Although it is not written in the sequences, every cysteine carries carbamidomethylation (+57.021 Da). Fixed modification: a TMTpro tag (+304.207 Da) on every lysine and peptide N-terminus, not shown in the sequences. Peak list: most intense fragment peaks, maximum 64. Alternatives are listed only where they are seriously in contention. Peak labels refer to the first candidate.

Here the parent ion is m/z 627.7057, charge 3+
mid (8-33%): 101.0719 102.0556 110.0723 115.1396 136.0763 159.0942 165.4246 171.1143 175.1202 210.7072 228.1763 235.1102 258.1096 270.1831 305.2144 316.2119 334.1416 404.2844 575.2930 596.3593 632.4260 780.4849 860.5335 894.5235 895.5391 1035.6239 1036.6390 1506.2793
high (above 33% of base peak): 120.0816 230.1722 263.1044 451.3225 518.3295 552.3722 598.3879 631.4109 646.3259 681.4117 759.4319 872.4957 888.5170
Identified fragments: 451.3225 [y1 +K], 552.3722 [y2 +T], 681.4117 [y3 +E], 780.4849 [y4 +V], 894.5235 [y6 +GG], 404.2844 [b1 +V], 518.3295 [b2 +N], 631.4109 [b3 +L], 888.5170 [b5 +QE], 101.0719 [imm Q], 102.0556 [imm E], 305.2144 [tag ion]
Assignment: VNLQEVGGVETK [0.99]
Modified residues: only the fixed ones
Molecular formula: C70[13C]14H143N17[15N]4O26
Calculated monoisotopic mass: 1880.0864 Da
Matched intensity: 42%
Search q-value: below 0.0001
Protein match: Sorting nexin-25 (Snx25, Q3ZT31)
Position in protein: 534-545
Protein's organism: Mus musculus
Order not fixed by the main ion series: Q4-E5

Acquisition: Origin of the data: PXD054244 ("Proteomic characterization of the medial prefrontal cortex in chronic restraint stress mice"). Biological source: Mus musculus. The sample: material: medial prefrontal cortex. Protease for the digest: trypsin. Data acquired on Orbitrap Fusion Lumos.